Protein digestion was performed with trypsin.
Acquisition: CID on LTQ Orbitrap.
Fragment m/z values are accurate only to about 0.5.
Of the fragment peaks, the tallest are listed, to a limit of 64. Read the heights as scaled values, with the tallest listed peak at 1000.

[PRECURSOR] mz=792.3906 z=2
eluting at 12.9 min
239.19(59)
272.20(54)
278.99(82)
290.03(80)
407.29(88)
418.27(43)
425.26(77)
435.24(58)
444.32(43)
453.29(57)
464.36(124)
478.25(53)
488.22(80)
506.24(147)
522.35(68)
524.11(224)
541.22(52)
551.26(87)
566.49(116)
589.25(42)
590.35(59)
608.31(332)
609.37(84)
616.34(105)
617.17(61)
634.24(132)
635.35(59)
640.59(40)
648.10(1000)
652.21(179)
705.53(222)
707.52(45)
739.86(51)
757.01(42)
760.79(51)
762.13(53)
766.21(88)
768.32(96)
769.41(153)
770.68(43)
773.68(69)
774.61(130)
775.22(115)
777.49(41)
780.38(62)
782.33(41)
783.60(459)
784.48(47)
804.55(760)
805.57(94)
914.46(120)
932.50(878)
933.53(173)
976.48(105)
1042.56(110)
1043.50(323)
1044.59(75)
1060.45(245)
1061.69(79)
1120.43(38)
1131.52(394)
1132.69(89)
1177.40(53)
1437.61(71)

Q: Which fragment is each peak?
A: y3 +PYK 407.29 | y4 +G 464.36 | y5 +S 551.26 | y6 +G 608.31 | y7 +V 707.52 | y8 +P 804.55 | y9 +K 932.50 | y10 +Q 1060.45 | y11 +A 1131.52 | y11++ 566.49 | y12++ +Y 648.10 | y13++ +D 705.53 | b3 +SSD 290.03 | b4 +Y 453.29 | b5 +A 524.11 | b6 +Q 652.21 | b7 +K 780.38 | b9 +PV 976.48 | b11 +GS 1120.43 | b12 +G 1177.40 | b14 +PY 1437.61 | y6-H2O 590.35 | y9-H2O 914.46 | y10-H2O 1042.56 | y10-NH3 1043.50 | y14-H2O++ 739.86 | b3-H2O 272.20 | b4-H2O 435.24 | b5-H2O 506.24 | b6-H2O 634.24 | a4 425.26 | precursor-H2O++ 783.60 | y6 isotope 609.37 | y8 isotope 805.57 | y9 isotope 933.53 | y10-NH3 isotope 1044.59 | y11 isotope 1132.69

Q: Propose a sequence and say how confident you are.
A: SSDYAQKPVGSGPYK
Estimated confidence: 99%

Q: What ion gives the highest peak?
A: m/z 648.10 is labelled y12++, which refers to the last 12 residues (YAQKPVGSGPYK), charge 2+.

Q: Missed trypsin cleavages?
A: Zero.

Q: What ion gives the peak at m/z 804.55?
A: What appears at m/z 804.55 is y8, namely the last 8 residues (PVGSGPYK), charge 1+.